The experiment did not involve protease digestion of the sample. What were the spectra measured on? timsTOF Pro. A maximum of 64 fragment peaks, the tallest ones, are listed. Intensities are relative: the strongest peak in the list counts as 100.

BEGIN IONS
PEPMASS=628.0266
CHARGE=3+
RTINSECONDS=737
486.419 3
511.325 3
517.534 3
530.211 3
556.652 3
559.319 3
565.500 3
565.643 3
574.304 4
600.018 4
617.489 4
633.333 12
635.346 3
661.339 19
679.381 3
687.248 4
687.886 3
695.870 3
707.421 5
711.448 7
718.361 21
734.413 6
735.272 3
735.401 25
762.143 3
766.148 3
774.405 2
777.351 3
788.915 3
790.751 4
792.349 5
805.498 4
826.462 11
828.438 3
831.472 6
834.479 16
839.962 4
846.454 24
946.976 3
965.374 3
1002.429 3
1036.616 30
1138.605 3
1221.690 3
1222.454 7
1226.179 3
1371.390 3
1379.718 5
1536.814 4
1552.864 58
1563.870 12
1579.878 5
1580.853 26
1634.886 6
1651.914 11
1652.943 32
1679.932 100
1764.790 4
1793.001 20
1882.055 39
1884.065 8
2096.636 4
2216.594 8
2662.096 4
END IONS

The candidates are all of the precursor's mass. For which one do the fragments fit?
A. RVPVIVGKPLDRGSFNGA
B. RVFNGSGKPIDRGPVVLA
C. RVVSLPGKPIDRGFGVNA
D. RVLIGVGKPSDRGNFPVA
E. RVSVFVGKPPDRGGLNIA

The answer is B. How many b and y ions match? 1 for A, 10 for B, 2 for C, 1 for D and 2 for E.

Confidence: 0.99
Annotation:
- 1679.93: b16
- 1552.86: a15
- 1882.06: parent
- 1036.62: y10
- 1580.85: b15
- 846.45: b8
- 718.36: b7
- 1793.00: b17
- 661.34: b6
- 826.46: y8
- 711.45: y7
- 831.47: b16-H2O^2+
- 574.30: b5
- 828.44: b8-H2O